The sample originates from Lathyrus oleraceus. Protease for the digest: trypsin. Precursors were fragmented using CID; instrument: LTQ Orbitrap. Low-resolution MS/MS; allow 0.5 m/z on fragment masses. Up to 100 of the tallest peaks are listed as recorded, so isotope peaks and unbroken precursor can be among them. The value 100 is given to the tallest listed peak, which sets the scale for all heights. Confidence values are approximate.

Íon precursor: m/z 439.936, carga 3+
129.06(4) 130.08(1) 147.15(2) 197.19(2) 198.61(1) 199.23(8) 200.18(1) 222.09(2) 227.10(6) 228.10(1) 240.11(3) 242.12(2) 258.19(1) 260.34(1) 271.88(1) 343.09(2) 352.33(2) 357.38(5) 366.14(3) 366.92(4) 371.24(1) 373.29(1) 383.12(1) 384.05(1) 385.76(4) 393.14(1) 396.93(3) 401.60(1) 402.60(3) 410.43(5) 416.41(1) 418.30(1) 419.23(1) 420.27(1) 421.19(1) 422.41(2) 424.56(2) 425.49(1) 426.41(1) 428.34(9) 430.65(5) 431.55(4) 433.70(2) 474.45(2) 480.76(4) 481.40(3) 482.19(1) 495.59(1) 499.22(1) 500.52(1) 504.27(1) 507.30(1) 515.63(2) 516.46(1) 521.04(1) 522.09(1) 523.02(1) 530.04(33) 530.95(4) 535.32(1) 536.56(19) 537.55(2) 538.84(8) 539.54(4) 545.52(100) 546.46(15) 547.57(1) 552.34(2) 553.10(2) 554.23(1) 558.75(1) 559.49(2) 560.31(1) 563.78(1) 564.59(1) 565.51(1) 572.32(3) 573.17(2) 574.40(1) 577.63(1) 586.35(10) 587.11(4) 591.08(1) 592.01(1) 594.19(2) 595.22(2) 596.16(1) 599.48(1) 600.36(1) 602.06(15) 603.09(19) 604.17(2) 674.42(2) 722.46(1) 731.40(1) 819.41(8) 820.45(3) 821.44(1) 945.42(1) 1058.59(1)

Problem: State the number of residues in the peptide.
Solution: Length: 10 residues.

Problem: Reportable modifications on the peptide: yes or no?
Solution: No modification to report.

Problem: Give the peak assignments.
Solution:
147.15: y1 +K
559.49: y4 +WII
819.41: y6 +PY
410.43: y6²⁺
474.45: y7²⁺ +K
538.84: y8²⁺ +E
603.09: y9²⁺ +K
530.04: b8²⁺
586.35: b9²⁺ +I
129.06: y1-H2O
481.40: b4-H2O
820.45: y6 isotope

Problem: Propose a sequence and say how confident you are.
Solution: LKEKPYWIIK
P(correct): 99%

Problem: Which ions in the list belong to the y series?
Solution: y1, y4, y6, y7, y8 and y9.

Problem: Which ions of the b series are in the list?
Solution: b8 and b9.